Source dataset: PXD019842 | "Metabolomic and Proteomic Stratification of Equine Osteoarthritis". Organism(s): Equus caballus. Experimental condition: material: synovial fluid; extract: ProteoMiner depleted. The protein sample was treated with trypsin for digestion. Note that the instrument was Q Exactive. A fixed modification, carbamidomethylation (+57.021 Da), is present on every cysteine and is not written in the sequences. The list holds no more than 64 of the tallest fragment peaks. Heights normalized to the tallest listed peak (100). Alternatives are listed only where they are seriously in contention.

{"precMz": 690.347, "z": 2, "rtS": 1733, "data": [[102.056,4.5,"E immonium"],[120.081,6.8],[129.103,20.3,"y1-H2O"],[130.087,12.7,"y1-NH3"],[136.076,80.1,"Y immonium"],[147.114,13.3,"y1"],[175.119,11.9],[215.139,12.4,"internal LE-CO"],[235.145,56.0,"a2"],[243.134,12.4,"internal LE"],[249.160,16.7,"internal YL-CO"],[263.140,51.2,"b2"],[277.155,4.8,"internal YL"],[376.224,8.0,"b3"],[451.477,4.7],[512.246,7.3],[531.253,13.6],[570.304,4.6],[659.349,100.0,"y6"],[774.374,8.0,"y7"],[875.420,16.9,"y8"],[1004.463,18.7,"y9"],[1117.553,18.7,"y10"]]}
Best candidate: VYLETDPSGRDK
Reliability: 99%
Other candidates: -
Formula: C59H94N16O22; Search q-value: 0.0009; Protein: Scinderin (SCIN, A0A3Q2KS36); Precursor neutral mass: 1378.679 Da; Order taken from the database: V1-Y2, P7-D11